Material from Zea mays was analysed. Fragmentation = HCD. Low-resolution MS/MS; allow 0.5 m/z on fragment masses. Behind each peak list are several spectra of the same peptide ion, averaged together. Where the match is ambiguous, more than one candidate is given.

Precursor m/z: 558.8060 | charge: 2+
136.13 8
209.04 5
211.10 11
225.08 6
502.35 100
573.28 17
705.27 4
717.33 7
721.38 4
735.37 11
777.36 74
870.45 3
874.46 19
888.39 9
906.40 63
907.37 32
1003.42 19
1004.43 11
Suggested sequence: LPEGFEVVAR (confidence 90%)
Modifications: none; Theoretical neutral mass: 1115.5975 Da; Intensity explained: 84%
Labelled peaks: {"y5": 573.28, "y7": 777.36, "y8": 906.40, "y9": 1003.42, "y9++": 502.35, "b2": 211.10, "y8-H2O": 888.39, "y8 isotope": 907.37, "y9 isotope": 1004.43}